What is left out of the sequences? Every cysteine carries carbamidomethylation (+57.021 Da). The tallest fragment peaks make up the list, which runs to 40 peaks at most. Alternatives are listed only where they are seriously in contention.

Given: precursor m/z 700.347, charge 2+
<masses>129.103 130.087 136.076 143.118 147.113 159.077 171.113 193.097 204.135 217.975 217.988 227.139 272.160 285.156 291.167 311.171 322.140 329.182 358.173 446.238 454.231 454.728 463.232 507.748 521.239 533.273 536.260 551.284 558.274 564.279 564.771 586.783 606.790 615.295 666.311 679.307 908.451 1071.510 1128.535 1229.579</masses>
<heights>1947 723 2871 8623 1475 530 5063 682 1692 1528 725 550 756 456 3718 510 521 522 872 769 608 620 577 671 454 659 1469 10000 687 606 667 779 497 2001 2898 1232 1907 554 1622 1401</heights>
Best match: AVTGYK(gg)DPYSGK
Confidence: confident, 99%
Other contenders: none
Mods: a diglycine remnant of ubiquitin on K6; Elemental formula: C62H94N16O21; Calculated mass: 1398.6779 Da; Explained intensity: 87%; Cleavages seen: 10 of 11; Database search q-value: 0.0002; Organism: Homo sapiens; Residues the ladder does not order: A1-V2
Annotated peaks: y5 (551.28); a2 (143.12); b2 (171.11); y3 (291.17); y6 (666.31); imm(Y) (136.08); y10²⁺ (615.30); y1-H2O (129.10); y7 (908.45); y2 (204.14); y9 (1128.54); y1 (147.11); y8²⁺ (536.26); y10 (1229.58); internal-K(gg)D (358.17); b3 (272.16); y1-NH3 (130.09); y9²⁺ (564.77); y5-H2O (533.27); y7²⁺ (454.73); y4 (454.23); internal-TGYK(gg) (564.28); internal-GYK(gg) (463.23); y8 (1071.51); internal-TG (159.08); b4 (329.18); internal-TGY (322.14); b4-H2O (311.17); internal-YK(gg)D (521.24)

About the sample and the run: The sample analysed here came from Homo sapiens. Sample details: strain: U2OS; material: cells; treatment: MG132 (proteasome inhibitor); dose: 10 µM; time: 4 h; medium: DMEM with 10% fetal bovine serum; extract: diGly (K-ε-GG) antibody enrichment; fraction: pool P1. Enzyme used for proteolysis: trypsin. Spectra from Q Exactive, fragmentation method HCD.